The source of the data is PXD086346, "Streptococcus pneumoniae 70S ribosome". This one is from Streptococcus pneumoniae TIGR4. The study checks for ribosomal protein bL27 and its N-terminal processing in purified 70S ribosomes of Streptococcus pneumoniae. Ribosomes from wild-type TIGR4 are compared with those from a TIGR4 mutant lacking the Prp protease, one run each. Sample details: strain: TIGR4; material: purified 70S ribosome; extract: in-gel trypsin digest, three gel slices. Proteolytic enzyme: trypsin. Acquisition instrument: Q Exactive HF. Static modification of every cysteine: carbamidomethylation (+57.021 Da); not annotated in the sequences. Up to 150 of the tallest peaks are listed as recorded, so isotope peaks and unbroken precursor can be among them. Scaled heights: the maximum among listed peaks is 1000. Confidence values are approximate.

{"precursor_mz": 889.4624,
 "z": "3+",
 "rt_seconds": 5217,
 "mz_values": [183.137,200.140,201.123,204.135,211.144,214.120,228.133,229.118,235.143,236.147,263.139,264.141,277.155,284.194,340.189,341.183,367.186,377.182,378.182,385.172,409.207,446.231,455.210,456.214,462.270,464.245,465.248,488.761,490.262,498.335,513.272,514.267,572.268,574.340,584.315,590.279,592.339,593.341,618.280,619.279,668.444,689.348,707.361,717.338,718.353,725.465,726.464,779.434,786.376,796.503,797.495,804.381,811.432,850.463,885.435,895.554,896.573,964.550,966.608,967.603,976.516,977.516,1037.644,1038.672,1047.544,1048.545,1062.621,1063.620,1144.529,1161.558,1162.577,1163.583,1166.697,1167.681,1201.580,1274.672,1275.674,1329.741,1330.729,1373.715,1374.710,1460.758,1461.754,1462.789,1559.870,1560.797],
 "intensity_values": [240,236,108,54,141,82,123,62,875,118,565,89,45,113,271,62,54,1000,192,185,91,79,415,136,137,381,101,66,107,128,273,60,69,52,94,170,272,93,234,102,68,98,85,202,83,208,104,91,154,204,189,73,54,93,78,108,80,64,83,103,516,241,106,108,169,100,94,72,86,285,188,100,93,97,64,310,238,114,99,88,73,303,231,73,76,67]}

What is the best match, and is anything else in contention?
YVNLPLEDYVSVINAPTADKPYGK
ID confidence: 99%

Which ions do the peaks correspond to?
204.135 -> y2+ | 464.245 -> y4+ | 592.339 -> y5+ | 707.361 -> y6+ | 976.516 -> y9+ | 488.761 -> y9++ | 1047.544 -> y10+ | 1274.672 -> y12+ | 1373.715 -> y13+ | 1460.758 -> y14+ | 1559.870 -> y15+ | 263.139 -> b2+ | 377.182 -> b3+ | 490.262 -> b4+ | 689.348 -> y6-H2O+ | 811.432 -> b7-H2O+ | 235.143 -> a2+ | 462.270 -> a4+ | 200.140 -> internal NL-CO | 211.144 -> internal LP | 214.120 -> internal VN | 228.133 -> internal NL | 340.189 -> internal PLE | 341.183 -> internal DKP | 385.172 -> internal PTAD | 455.210 -> internal PLED | 618.280 -> internal PLEDY | 236.147 -> a2+ 13C | 264.141 -> b2+ 13C | 378.182 -> b3+ 13C | 456.214 -> internal PLED 13C | 465.248 -> y4+ 13C | 593.341 -> y5+ 13C | 619.279 -> internal PLEDY 13C | 977.516 -> y9+ 13C | 1048.545 -> y10+ 13C | 1275.674 -> y12+ 13C | 1374.710 -> y13+ 13C | 1461.754 -> y14+ 13C
Looks chimeric with: VALYYEAAVAGGIPILR, charge 2, m/z 888.51; its peaks: 284.194 -> b3+ | 498.335 -> y4+ | 668.444 -> y6+ | 725.465 -> y7+ | 796.503 -> y8+ | 966.608 -> y10+ | 1037.644 -> y11+ | 1329.741 -> y13+